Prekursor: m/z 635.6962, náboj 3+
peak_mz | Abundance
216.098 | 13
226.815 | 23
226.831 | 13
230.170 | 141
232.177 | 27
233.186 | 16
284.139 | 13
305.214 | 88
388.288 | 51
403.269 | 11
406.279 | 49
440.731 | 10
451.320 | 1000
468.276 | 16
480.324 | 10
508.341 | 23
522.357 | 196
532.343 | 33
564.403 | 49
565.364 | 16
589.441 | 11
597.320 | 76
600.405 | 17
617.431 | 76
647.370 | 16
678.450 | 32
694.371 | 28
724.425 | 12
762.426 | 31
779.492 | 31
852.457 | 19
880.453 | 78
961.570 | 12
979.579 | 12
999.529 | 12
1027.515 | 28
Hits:
1. (tmtpro)-YEPWFVSQIK(tmtpro) (0.99)
Modifications: a TMTpro tag on the N-terminus and a TMTpro tag on K10
Chemical formula: C80[13C]14H139N15[15N]4O22
Calculated monoisotopic mass: 1904.0693 Da
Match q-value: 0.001
Neutral mass: 1904.067 Da
Residues the ladder does not order: S7-Q8
Peak labels:
int SQ 216.098
int PW 284.139
tag ion 305.214
y1+ 451.320
b1+ 468.276
y2+ 564.403
b2+ 597.320
b3+ 694.371
y4+ 779.492
a4+ 852.457
b4+ 880.453
a5+ 999.529
b5+ 1027.515

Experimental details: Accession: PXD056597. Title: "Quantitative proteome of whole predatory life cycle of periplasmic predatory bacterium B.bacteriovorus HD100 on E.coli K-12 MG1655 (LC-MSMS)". Organism of origin: Bdellovibrio bacteriovorus HD100. Recorded for this sample: strain: HD100 and K-12 MG1655; material: cell pellet; genotype: wild type; medium: Ca/HEPES buffer. Protease used: trypsin. Instrument for these spectra: Orbitrap Fusion Lumos.